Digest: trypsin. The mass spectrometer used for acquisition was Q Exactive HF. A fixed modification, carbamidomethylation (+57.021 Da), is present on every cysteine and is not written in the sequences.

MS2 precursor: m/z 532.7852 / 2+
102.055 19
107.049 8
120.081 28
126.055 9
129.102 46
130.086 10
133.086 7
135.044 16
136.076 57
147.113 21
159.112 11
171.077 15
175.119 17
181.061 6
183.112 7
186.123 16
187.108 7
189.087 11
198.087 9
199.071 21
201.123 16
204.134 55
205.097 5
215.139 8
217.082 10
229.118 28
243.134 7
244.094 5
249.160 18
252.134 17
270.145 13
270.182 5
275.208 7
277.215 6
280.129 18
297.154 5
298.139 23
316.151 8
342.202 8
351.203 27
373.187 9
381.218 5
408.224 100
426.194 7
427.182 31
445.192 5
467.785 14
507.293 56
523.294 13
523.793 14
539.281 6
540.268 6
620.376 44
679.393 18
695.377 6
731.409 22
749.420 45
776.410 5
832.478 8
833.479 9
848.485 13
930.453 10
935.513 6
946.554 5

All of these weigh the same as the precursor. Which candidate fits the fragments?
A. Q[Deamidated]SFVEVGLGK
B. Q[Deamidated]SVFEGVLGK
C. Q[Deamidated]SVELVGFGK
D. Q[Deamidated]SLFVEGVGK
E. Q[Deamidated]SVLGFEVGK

Q[Deamidated]SVELVGFGK, listed as C.

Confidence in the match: confident, 99%
Marked peaks: y1 147.11, y2 204.13, y3 351.20, y4 408.22, y5 507.29, y6 620.38, y7 749.42, y8 848.49, y9 935.51, b2 217.08, b3 316.15, b4 445.19, y1-H2O 129.10, y1-NH3 130.09, y2-H2O 186.12, y2-NH3 187.11, y7-H2O 731.41, b2-H2O 199.07, b3-H2O 298.14, b4-H2O 427.18, b5-H2O 540.27, a1 102.06, a2 189.09, internal-VE-CO 201.12, internal-GF 205.10, internal-EL-CO 215.14, internal-VE 229.12, internal-EL 243.13, internal-LVG 270.18, internal-VEL 342.20, immonium F 120.08